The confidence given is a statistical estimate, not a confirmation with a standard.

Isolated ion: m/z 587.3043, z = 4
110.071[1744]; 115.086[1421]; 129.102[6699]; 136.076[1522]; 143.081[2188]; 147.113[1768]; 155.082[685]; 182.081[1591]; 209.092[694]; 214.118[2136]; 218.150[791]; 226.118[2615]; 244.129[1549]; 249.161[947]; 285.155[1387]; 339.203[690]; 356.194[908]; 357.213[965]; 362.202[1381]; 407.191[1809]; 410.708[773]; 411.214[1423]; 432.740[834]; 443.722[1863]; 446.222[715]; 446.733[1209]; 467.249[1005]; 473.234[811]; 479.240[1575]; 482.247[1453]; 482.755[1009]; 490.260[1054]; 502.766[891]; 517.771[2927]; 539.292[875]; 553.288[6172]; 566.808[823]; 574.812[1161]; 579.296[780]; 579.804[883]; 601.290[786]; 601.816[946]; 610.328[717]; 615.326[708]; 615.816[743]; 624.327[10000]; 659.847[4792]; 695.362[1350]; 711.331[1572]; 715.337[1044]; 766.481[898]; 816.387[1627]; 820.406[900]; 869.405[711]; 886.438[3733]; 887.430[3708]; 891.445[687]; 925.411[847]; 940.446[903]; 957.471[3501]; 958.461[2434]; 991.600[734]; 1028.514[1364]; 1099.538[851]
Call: DKLAQQHAAAAAAAAAAT(-18.01)NQQGSAK [0.85]
PTMs: dehydration on T18
Theoretical neutral mass: 2345.1836 Da
Mass error: +1.9 ppm
From protein: F-box-like/WD repeat-containing protein TBL1XR1 (Tbl1xr1, Q8BHJ5)
Species: Mus musculus
Residues the ladder does not order: D1-K2, A4-H7, A17-Q20, G22-S23
Fragment annotation: imm. H = 110.07, internal AA-CO = 115.09, y1-H2O+ = 129.10, internal AA = 143.08, y1+ = 147.11, internal AT(-18.01) = 155.08, internal AAA = 214.12, y2+ = 218.15, b2-H2O+ = 226.12, b2+ = 244.13, internal AAAA = 285.16, b3-H2O+ = 339.20, b3+ = 357.21, y4+ = 362.20, b7++ = 411.21, y9++ = 443.72, b8++ = 446.73, y5-NH3+ = 473.23, y10++ = 479.24, b9++ = 482.25, y5+ = 490.26, b10++ = 517.77, b11++ = 553.29, b12-H2O++ = 579.80, y6-NH3+ = 601.29, b13-H2O++ = 615.33, b13-NH3++ = 615.82, b13++ = 624.33, b14++ = 659.85, b15++ = 695.36, y7-NH3+ = 715.34, y9-NH3+ = 869.41, y9+ = 886.44, y20-NH3++ = 887.43, y10-NH3+ = 940.45, y10+ = 957.47, y11+ = 1028.51, y12+ = 1099.54

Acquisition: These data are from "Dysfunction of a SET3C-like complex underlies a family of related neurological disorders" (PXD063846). Source organism: Mus musculus. Recorded for this sample: strain: Flp-In T-REx 293; material: cells; genotype: TBLR1 knockout; treatment: bait: wild-type TBLR1-mCherry. Proteins were subjected to digestion with trypsin. Fragmentation was done with HCD.